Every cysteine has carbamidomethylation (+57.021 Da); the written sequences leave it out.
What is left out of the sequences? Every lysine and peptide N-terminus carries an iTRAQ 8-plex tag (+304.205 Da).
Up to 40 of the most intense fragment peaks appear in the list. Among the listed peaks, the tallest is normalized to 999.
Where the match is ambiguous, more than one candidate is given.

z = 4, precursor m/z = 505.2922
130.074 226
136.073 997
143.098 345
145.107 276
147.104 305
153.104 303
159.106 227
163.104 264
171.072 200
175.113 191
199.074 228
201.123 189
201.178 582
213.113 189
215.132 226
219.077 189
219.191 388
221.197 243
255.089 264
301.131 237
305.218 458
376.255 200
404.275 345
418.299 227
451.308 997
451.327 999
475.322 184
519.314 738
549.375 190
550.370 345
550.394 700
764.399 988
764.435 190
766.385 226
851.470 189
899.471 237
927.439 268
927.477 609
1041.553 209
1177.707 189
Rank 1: VDMNYLESLVVK, high, 99%
PTMs: only the fixed ones
Formula: C77[13C]14H152N20[15N]2O26S
Intensity explained: 39%
Bond coverage: 6 of 11
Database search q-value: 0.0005
What each peak is: 136.073 is imm. Y | 305.218 is intact tag | 404.275 is b1 | 451.327 is y1 | 519.314 is b2 | 550.394 is y2 | 764.399 is b4 | 899.471 is a5 | 927.439 is b5

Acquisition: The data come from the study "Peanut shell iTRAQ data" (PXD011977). Sample source (organism): Arachis hypogaea. Conditions of this sample: run type: fraction series; material: shell; extract: high-pH reversed-phase peptide fraction; itraq channels: mixed treatment conditions. Enzyme used for proteolysis: trypsin. The data come from TripleTOF 5600.